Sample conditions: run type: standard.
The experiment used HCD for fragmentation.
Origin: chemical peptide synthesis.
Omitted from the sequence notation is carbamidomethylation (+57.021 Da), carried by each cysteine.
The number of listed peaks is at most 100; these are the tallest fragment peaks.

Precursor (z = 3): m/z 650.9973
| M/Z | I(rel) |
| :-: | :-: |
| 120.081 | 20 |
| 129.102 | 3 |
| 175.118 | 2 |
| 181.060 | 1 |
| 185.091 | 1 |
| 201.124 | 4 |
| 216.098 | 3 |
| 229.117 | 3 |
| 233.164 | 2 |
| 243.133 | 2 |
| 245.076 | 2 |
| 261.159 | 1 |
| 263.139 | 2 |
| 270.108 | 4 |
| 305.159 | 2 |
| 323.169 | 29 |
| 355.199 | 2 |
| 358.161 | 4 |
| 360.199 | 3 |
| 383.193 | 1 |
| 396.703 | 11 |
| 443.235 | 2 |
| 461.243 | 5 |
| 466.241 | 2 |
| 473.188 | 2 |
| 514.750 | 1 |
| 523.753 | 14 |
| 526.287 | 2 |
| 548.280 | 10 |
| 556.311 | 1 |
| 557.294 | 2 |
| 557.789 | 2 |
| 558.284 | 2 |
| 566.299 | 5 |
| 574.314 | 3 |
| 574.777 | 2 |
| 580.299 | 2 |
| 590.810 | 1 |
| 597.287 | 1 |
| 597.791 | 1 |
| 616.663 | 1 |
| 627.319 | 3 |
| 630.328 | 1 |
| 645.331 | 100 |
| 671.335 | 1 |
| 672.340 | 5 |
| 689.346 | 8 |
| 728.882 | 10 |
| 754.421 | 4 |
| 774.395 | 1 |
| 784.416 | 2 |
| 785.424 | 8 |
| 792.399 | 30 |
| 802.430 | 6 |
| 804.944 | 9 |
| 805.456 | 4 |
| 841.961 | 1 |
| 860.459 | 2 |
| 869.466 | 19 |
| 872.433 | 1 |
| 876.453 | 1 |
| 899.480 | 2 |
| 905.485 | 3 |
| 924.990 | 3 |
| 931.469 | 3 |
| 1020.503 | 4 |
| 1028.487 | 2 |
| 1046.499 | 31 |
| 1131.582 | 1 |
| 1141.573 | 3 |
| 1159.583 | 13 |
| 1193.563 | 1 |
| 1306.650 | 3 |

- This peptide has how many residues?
  18 residues in total.

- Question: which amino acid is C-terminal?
  It is arginine (R).

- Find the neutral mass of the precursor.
  Taking the proton mass 1.00728 off the m/z and then multiplying by 3 gives 1949.970 Da.

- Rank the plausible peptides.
  SSKGTLDLEDIFPSTGQR
ID confidence: 99%
Lower-ranked matches: n/a

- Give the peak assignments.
  y1 at 175.118 | y3 at 360.199 | y5 at 548.280 | y6 at 645.331 | y6++ at 323.169 | y7 at 792.399 | y7++ at 396.703 | y8 at 905.485 | y9 at 1020.503 | b6 at 574.314 | b7 at 689.346 | b8 at 802.430 | b9 at 931.469 | b9++ at 466.241 | b10 at 1046.499 | b10++ at 523.753 | b11 at 1159.583 | b11++ at 580.299 | b12 at 1306.650 | y4-H2O at 443.235 | y6-H2O at 627.319 | y7-H2O at 774.395 | b6-H2O at 556.311 | b6-NH3 at 557.294 | b7-H2O at 671.335 | b8-H2O at 784.416 | b10-H2O at 1028.487 | b10-H2O++ at 514.750 | b11-H2O at 1141.573 | a11 at 1131.582 | int. PS at 185.091 | int. LD-CO at 201.124 | int. LD at 229.117 | int. IF-CO at 233.164 | int. LE at 243.133 | int. ED at 245.076 | int. IF at 261.159 | int. DLE at 358.161 | int. DLED at 473.188 | imm. F at 120.081

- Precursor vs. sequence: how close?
  The computed m/z is 650.9971; the error is therefore +0.3 ppm.